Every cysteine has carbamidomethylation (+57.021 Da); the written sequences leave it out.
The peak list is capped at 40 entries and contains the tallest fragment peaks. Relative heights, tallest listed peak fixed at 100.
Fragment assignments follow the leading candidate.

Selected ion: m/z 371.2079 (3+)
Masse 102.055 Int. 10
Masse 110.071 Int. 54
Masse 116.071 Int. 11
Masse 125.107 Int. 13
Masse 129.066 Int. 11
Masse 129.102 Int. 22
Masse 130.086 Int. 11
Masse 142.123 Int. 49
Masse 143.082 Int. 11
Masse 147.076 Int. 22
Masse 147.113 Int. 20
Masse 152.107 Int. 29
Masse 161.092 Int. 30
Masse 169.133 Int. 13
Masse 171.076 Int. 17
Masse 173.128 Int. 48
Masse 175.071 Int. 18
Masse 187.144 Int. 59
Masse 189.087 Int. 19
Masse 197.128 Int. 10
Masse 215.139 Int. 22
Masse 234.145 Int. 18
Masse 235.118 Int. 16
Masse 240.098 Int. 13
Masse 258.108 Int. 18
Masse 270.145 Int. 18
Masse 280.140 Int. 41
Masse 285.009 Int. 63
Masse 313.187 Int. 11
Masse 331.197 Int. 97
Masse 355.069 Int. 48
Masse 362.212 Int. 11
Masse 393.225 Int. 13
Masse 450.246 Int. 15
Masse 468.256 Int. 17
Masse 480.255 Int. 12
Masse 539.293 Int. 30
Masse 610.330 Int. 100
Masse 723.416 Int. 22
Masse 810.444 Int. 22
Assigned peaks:
147.113 y1 +K
234.145 y2 +S
331.197 y3 +P
468.256 y4 +H
539.293 y5 +A
610.330 y6 +A
723.416 y7 +I
362.212 y7^2
810.444 y8 +S
215.139 b2 +LT
129.102 y1-18
130.086 y1-17
313.187 y3-18
450.246 y4-18
197.128 b2-18
187.144 a2
143.082 AA internal
147.076 SS-28 internal
161.092 TS-28 internal
171.076 TS-18 internal
175.071 SS internal
189.087 TS internal
235.118 HP internal
280.140 AAH internal
393.225 IAAH internal
110.071 immonium H
Peptide: LTSSIAAHPSK (near certain, 99%)
Elemental formula: C48H82N14O16; Monoisotopic mass: 1110.6033 Da; Precursor error: -1.3 ppm; Explained intensity: 67%; Bond coverage: 9 of 10; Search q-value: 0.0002; Precursor neutral mass: 1110.602 Da; Order not fixed by the main ion series: L1-T2

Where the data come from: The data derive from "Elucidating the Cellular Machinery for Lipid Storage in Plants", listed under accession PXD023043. Material from Nicotiana benthamiana was analysed. Recorded for this sample: material: leaf GFP affinity capture eluate; extract: GFP-Trap pull-down, in-gel trypsin digest. Protein cleavage by trypsin. Spectrometer: Q Exactive.